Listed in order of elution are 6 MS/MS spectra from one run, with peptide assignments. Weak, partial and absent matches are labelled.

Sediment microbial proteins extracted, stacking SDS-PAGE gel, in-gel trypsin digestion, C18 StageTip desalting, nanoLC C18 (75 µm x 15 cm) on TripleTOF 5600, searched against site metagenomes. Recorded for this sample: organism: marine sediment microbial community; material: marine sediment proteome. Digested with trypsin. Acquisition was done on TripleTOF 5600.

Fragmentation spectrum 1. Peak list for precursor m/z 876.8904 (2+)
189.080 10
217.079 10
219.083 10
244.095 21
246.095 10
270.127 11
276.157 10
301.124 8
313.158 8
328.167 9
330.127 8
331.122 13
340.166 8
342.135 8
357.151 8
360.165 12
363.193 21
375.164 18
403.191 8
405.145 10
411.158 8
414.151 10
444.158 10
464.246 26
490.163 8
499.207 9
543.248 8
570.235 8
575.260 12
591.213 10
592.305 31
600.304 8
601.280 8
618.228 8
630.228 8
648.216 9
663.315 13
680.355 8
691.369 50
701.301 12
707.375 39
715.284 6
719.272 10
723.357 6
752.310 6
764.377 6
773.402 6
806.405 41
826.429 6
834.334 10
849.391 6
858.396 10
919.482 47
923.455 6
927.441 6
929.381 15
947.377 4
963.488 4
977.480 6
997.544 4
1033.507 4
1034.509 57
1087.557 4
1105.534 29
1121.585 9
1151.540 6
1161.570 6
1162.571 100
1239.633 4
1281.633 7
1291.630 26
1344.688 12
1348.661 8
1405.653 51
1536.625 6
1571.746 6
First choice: TDMGGEGADIDVQTSTR
Match probability: 0.99
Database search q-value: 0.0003
Interpreted peaks: b2 (217.079), y3 (363.193), b4 (405.145), b5-18 (444.158), y4 (464.246), b6 (591.213), y5 (592.305), b7-18 (630.228), y6 (691.369), b8 (719.272), y7 (806.405), y8 (919.482), b10-18 (929.381), b10 (947.377), y9 (1034.509), y10-18 (1087.557), y10 (1105.534), y11 (1162.571), y12 (1291.630), y14 (1405.653)

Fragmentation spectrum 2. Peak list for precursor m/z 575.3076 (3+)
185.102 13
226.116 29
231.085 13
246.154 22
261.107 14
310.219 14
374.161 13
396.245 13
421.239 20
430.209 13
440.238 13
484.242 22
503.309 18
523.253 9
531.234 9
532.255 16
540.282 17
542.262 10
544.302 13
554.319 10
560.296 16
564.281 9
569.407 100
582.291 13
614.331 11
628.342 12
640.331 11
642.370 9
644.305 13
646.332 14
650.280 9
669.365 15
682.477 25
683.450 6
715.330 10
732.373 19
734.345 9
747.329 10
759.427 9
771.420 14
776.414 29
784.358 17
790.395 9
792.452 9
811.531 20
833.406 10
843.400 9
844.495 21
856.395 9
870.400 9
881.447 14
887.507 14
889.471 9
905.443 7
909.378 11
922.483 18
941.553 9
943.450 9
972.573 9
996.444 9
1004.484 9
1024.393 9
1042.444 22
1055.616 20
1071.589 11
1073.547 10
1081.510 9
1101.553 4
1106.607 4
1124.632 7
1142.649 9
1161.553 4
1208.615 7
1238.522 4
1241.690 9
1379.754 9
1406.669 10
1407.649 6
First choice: ADAPQVSDEELPVLIK
Match probability: 0.45
Other possibilities: ADAPQVSDEELPVLLK 0.45
These differ only by I and L, which have the same mass.
Interpreted peaks (first sequence): b6-18 (564.281), y5 (569.407), b6 (582.291), y6 (682.477), b8 (784.358), y7 (811.531), b10 (1042.444), y9 (1055.616), y10-18 (1124.632), y10 (1142.649), y11 (1241.690)

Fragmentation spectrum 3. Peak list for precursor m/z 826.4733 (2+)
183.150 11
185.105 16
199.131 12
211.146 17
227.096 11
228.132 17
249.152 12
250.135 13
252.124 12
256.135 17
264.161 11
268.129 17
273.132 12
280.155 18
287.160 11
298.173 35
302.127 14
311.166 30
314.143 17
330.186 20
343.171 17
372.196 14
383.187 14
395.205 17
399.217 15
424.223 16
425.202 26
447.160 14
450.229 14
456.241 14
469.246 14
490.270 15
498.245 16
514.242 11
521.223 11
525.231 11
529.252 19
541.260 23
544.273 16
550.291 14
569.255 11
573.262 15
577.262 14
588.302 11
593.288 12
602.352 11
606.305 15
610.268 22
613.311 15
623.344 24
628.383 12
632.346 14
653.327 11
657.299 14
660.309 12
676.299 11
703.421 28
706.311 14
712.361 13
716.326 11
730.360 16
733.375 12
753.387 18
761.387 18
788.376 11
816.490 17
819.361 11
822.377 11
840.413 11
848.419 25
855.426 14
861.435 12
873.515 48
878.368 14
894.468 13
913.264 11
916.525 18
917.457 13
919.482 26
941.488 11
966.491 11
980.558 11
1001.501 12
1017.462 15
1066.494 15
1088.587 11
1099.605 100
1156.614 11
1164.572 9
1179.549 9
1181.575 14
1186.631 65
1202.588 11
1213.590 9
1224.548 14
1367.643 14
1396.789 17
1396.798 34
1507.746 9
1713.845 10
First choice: ALAPISPEGLTTQVVR
Match probability: 0.90
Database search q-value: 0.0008
Interpreted peaks: y5 (602.352), y6 (703.421), y7 (816.490), y8 (873.515), y10 (1099.605), y11 (1186.631), y13 (1396.789)

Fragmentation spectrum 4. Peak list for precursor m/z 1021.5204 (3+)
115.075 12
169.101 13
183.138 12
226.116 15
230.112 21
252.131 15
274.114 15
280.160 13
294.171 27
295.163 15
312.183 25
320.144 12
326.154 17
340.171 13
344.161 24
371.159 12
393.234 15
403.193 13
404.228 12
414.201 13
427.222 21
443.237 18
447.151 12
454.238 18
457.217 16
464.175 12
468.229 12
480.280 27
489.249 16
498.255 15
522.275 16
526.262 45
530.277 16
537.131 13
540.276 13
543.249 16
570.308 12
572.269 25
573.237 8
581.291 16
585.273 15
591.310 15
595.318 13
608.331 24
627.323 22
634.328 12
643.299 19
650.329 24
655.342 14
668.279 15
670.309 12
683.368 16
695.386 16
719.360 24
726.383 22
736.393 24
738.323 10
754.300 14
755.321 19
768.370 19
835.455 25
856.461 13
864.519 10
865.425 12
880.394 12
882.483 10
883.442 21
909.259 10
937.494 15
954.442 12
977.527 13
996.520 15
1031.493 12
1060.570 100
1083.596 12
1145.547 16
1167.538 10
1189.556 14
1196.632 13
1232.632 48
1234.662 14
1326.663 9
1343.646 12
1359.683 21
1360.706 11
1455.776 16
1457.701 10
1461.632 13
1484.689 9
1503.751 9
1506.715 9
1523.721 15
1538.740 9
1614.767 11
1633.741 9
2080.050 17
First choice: VTPITDVTQQINTQYQGDPQVQQSVFK
Match probability: 0.90
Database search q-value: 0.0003
Interpreted peaks: b3-18 (280.160), internal-YQGD (464.175), y4 (480.280), y9-17^2 (522.275), y5-17 (591.310), y5 (608.331), b6 (627.323), y6-17 (719.360), b7 (726.383), y6 (736.393), y7 (835.455), b9-18 (937.494), y9 (1060.570), b11 (1196.632), y11 (1232.632), y23^2 (1326.663), y12-17 (1343.646), y12 (1360.706), y13-17 (1506.715), y13 (1523.721)

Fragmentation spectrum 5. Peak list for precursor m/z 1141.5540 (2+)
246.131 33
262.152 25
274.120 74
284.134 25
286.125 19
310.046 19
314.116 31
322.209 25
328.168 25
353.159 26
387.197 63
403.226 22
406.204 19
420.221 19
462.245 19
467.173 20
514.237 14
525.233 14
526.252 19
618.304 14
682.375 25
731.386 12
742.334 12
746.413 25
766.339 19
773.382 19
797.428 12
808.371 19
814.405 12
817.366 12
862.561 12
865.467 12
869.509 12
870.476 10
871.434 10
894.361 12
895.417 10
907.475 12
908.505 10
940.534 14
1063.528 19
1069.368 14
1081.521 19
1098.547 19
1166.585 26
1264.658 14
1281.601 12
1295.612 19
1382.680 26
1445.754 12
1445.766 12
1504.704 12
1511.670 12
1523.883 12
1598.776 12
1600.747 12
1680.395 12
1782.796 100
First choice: SWILPSSESEYQEGINSLSR
Match probability: 0.90
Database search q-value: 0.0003
Interpreted peaks: y2 (262.152), b2 (274.120), b3 (387.197), y7 (746.413), y10 (1166.585), y11 (1295.612), y12 (1382.680), y13 (1511.670), y16 (1782.796)

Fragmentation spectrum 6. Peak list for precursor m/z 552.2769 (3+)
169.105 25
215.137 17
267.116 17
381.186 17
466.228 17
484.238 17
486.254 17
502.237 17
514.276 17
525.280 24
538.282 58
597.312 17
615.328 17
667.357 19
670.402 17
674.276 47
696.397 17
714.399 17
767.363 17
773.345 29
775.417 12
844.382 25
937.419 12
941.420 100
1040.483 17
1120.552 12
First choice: TLASEIVPAVC[+45.9877]GSSFK
Match probability: 0.90
Interpreted peaks: b2 (215.137), b5-18 (484.238), b6 (615.328), y6 (674.276), b7-18 (696.397), b7 (714.399), y7 (773.345), y8 (844.382), y9 (941.420), y10 (1040.483)